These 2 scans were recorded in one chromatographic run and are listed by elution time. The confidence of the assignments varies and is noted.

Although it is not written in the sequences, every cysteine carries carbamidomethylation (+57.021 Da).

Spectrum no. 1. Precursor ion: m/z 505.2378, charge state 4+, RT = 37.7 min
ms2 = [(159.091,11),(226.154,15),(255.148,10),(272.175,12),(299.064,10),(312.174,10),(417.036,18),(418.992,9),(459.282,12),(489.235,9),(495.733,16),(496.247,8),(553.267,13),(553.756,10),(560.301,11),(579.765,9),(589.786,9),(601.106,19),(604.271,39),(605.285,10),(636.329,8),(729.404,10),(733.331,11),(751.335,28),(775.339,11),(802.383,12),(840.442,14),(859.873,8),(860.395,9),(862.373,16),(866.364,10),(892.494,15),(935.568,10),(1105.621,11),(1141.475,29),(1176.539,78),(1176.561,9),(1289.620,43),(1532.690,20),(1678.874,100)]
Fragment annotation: y2 312.174, y5 733.331, y6 862.373, y7^2 495.733, y9 1176.539, y10 1289.620, y12 1532.690, y13^2 802.383, y14^2 859.873, y9-H2O^2 579.765, a2 272.175, W immonium 159.091
Top candidate: WLDAN(deam)QLADKEEYEHR
How sure: fair
Alternative assignments: WLDANQ(deam)LADKEEYEHR [speculative]
Source protein: Heat shock 70 kDa protein cognate 4 (Hsc70-4, P11147)

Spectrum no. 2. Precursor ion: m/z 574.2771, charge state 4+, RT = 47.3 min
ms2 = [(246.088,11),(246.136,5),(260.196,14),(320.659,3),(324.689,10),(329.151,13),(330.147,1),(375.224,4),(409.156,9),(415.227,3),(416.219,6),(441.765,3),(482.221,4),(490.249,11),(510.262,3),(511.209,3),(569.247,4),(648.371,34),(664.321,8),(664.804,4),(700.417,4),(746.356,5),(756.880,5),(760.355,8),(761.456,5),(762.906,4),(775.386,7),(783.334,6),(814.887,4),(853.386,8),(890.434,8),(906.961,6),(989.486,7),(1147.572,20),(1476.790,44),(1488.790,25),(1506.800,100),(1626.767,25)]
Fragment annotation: y2 260.196, y3 375.224, y4 490.249, y6 775.386, y7 890.434, y8 989.486, y11^2 664.321, y14 1626.767, b4 482.221, b5 569.247, b7 783.334, b14^2 760.355, b15^2 853.386
Top candidate: CLAHSVDALNSHVDWVN(deam)DIK
How sure: firm
Precursor error: -0.2 ppm

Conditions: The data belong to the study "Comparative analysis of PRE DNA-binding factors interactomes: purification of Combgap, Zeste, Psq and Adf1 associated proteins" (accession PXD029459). Sample species: Drosophila melanogaster. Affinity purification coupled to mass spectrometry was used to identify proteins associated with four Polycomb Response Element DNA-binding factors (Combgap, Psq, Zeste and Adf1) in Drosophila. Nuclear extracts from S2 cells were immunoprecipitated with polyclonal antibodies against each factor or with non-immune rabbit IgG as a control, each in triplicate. Sample conditions: strain: S2 cells; material: nuclear extract; extract: immunoprecipitation eluate. Digestion protease: trypsin. MS instrument: Orbitrap Fusion Lumos.